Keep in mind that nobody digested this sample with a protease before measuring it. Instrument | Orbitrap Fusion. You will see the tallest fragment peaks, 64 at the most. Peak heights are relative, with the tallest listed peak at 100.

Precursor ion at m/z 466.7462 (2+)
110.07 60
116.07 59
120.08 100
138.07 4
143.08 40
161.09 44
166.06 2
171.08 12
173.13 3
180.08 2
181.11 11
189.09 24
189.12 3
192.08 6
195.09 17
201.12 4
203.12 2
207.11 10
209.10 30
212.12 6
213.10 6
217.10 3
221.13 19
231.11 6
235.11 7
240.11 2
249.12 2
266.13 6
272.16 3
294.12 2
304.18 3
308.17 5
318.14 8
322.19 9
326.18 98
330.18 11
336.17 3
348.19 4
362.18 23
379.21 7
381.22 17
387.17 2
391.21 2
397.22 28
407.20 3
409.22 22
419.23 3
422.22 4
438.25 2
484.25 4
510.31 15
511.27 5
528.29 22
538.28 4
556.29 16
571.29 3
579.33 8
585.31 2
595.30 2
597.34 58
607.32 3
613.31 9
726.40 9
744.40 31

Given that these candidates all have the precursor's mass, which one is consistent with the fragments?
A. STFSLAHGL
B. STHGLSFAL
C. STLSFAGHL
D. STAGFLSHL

Answer: A
Matched fragment ions of the b and y series: 7 for A, 2 for B, 4 for C and 2 for D.

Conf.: almost certain
Annotated peaks:
imm. H: 110.07
imm. F: 120.08
a2: 161.09
b2-H2O: 171.08
int. SL-CO: 173.13
int. AH-CO: 181.11
b2: 189.09
y2: 189.12
int. HG: 195.09
int. SL: 201.12
int. FS-CO: 207.11
int. AH: 209.10
int. FS-H2O: 217.10
int. TF-CO: 221.13
int. TF-H2O: 231.11
int. FS: 235.11
int. TF: 249.12
int. AHG: 266.13
int. SLA: 272.16
y3-H2O: 308.17
b3-H2O: 318.14
int. LAH: 322.19
y3: 326.18
int. FSL-H2O: 330.18
int. FSL: 348.19
y4-H2O: 379.21
y4: 397.22
int. SLAH: 409.22
int. FSLA: 419.23
y5: 510.31
y6-H2O: 579.33
y6: 597.34
y7-H2O: 726.40
y7: 744.40